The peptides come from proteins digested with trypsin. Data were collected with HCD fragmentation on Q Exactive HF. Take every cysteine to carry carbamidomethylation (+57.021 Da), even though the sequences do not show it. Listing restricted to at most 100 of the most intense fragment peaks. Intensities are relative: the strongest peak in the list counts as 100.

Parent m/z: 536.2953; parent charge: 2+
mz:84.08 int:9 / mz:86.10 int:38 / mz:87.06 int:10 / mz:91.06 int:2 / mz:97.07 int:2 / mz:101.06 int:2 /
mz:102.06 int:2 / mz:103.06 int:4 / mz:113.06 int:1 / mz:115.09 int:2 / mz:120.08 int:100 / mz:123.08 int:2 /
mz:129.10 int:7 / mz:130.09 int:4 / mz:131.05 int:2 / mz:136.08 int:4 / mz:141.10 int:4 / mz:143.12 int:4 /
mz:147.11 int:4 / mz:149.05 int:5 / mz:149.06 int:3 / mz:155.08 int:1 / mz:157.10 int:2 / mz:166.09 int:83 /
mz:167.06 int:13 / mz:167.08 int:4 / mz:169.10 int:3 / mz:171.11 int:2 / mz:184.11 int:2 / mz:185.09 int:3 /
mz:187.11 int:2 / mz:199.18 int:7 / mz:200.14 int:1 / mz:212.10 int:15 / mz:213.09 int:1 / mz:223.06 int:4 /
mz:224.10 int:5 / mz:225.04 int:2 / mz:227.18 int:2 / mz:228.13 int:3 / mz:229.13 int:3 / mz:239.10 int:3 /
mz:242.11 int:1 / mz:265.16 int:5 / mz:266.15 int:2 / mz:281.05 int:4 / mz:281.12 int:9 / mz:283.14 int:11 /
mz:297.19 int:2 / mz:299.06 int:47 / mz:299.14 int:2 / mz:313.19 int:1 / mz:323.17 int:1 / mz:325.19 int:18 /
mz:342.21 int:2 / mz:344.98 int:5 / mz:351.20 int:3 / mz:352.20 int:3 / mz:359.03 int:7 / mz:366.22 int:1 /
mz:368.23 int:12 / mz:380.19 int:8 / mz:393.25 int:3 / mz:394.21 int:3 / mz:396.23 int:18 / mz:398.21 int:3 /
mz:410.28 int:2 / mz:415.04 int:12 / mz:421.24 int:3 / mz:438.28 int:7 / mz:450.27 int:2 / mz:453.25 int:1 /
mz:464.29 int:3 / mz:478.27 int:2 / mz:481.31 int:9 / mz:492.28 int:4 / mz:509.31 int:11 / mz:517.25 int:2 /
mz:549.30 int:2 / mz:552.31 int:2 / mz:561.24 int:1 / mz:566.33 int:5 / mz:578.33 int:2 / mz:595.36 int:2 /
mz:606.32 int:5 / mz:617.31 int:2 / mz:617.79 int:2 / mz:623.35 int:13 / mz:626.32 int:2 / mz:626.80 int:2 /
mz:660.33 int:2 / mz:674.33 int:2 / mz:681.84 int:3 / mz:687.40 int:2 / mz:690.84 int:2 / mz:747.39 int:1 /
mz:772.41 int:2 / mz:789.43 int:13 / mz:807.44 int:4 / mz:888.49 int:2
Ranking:
- APNLLGGPSVF [99%]
Chemical formula: C50H78N12O14
Calculated monoisotopic mass: 1070.5760 Da
Error: +0.0 ppm
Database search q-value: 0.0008
Observed mass: 1070.576 Da
Cleavage: one end was not made by the enzyme
Peak annotations: 86.10 (immonium L/I) | 87.06 (immonium N) | 120.08 (immonium F) | 141.10 (a2) | 143.12 (int(LG-CO)) | 155.08 (int(GP)) | 157.10 (int(PS-CO)) | 166.09 (y1) | 167.08 (int(PS-H2O)) | 169.10 (b2) | 171.11 (int(LG)) | 184.11 (int(PN-CO)) | 185.09 (int(PS)) | 187.11 (int(SV)) | 199.18 (int(LL-CO)) | 200.14 (int(NL-CO)) | 212.10 (int(PN)) | 224.10 (int(GPS-H2O)) | 227.18 (int(LL)) | 228.13 (int(NL)) | 242.11 (int(GPS)) | 265.16 (y2) | 283.14 (b3) | 299.14 (int(GGPS)) | 325.19 (int(PNL)) | 368.23 (a4) | 396.23 (b4) | 481.31 (a5) | 492.28 (b5-NH3) | 509.31 (b5) | 549.30 (b6-NH3) | 552.31 (int(PNLLGG)) | 566.33 (b6) | 595.36 (a7) | 606.32 (b7-NH3) | 623.35 (b7) | 789.43 (b9-H2O) | 807.44 (b9)